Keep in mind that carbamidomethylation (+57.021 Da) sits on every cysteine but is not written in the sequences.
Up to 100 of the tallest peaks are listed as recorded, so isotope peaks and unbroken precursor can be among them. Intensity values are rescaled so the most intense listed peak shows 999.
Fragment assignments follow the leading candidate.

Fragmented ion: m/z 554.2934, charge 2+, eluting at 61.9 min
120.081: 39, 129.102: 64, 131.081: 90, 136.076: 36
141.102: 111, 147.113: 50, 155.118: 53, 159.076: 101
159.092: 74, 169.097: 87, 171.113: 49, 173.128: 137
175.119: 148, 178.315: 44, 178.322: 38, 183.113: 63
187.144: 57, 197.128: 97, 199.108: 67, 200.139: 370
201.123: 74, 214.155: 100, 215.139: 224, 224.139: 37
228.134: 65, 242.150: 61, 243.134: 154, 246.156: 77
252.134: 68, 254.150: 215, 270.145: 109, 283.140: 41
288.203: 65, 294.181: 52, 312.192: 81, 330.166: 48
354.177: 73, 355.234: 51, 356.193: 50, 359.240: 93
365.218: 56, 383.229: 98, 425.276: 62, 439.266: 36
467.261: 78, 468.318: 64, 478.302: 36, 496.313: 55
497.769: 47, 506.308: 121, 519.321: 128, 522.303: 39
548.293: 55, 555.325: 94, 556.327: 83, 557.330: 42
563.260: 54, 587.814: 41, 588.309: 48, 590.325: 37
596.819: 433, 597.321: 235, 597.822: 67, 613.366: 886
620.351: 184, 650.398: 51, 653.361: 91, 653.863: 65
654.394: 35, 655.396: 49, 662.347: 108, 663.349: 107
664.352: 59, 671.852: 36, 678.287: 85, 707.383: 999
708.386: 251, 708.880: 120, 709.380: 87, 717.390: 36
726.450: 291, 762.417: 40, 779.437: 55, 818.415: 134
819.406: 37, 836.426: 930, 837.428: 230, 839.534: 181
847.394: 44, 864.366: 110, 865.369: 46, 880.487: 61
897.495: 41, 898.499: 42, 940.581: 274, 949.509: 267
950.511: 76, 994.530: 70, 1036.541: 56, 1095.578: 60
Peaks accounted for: 175.119 -> y1 +R; 288.203 -> y2 +L; 359.240 -> y3 +A; 506.308 -> y4 +F; 620.351 -> y5 +N; 707.383 -> y6 +S; 836.426 -> y7 +E; 949.509 -> y8 +L; 1036.541 -> y9 +S; 159.076 -> b2 +AS; 818.415 -> y7-H2O; 819.406 -> y7-NH3; 254.150 -> b3-H2O; 131.081 -> a2; 330.166 -> internal SLE; 120.081 -> imm(F); 708.386 -> y6 iso1; 837.428 -> y7 iso1; 950.511 -> y8 iso1
Best candidate: ASLESNFALR 0.99
Theoretical neutral mass: 1106.5720 Da
Precursor mass error: +0.2 ppm
Explained intensity: 35%
Bond coverage: 9 of 9
Neutral mass: 1106.572 Da
Order not shown by the fragments: none
Further peaks fit a co-eluting peptide: APTLLPGQALK (2+), giving 147.113 -> y1; 169.097 -> b2; 270.145 -> b3; 383.229 -> b4; 496.313 -> b5; 613.366 -> y6; 726.450 -> y7; 839.534 -> y8; 940.581 -> y9

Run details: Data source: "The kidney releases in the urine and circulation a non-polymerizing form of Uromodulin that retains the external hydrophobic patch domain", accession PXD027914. The sample: organism: Homo sapiens; method: Orbitrap Fusion Lumos, trypsin digest, EThcD. Digestion was done with trypsin. Ion dissociation was performed by HCD.